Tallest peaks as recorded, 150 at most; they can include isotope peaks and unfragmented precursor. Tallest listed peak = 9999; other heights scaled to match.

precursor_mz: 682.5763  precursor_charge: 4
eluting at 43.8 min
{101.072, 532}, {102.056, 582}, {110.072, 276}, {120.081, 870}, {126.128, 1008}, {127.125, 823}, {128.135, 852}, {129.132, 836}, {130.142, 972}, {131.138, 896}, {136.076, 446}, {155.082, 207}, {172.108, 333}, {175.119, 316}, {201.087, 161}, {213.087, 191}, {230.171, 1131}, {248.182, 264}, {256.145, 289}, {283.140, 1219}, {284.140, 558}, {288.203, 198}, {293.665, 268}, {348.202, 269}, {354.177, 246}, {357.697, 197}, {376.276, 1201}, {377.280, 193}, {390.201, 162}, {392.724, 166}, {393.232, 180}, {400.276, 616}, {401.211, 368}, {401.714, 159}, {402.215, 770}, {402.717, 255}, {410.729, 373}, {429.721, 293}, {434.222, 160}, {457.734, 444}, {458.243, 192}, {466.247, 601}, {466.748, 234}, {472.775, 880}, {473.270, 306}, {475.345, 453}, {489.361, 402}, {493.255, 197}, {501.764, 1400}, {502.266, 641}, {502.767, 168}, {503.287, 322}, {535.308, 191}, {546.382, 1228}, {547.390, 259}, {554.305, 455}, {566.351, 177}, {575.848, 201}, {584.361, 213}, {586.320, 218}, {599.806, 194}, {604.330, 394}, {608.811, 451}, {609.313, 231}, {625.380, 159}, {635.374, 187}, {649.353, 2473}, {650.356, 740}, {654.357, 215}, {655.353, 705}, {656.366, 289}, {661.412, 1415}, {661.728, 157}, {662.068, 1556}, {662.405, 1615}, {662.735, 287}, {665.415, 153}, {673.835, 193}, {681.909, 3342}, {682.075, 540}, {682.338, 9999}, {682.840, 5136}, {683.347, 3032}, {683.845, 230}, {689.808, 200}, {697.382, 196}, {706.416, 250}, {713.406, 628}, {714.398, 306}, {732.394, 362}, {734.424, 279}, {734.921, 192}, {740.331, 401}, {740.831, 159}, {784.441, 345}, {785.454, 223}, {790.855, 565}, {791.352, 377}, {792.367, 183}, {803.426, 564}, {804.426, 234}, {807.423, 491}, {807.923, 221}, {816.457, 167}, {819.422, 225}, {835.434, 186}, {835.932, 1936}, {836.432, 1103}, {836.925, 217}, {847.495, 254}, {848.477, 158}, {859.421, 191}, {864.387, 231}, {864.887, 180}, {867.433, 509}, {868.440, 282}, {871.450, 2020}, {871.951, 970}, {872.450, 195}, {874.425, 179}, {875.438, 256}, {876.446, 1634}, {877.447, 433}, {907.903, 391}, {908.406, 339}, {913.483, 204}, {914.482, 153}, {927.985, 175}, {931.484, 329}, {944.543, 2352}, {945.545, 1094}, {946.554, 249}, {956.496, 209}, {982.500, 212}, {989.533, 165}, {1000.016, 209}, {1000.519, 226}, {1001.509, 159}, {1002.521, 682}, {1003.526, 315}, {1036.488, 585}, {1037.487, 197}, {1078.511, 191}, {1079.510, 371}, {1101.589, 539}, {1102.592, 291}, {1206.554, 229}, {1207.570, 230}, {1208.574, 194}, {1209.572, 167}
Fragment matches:
y1: 175.119
y3^2+: 172.108
y5: 554.305
y6: 655.353
y8: 867.433
y8^2+: 434.222
y12^2+: 689.808
y13^2+: 740.331
y14^2+: 790.855
y15^2+: 864.387
y16^2+: 907.903
b2: 400.276
b4: 584.361
b5: 713.406
b6: 784.441
b7: 913.483
b4-H2O: 566.351
b8-H2O: 982.500
Imm-E: 102.056
Imm-F: 120.081
whole tag: 230.171
reporter ion: 126.128
reporter ion: 127.125
reporter ion: 128.135
reporter ion: 129.132
reporter ion: 130.142
reporter ion: 131.138
y13^2+ M+1: 740.831
y14^2+ M+1: 791.352
y15^2+ M+1: 864.887
y8 M+1: 868.440
y16^2+ M+1: 908.406
b7 M+1: 914.482
Match: [TMT6plex]-GIPSEAESFTTLSC[Carbamidomethyl]EPDTPNAPR with a sodium ion in place of a proton (+21.982 Da) (unlocalised)
Chance of being right: 0.90
From protein: Fibronectin type III domain containing 3a (Fndc3a, A0A8I6AXU9); Position in protein: 376-398; Protein's organism: Rattus norvegicus

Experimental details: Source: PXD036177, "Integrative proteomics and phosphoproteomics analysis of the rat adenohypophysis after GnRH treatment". Organism: Rattus norvegicus. Experimental condition: material: adenohypophysis; multiplexed conditions: negative control and GnRH (gonadorelin) treated. The peptides come from proteins digested with trypsin. How were the spectra acquired? On Q Exactive HF, using HCD.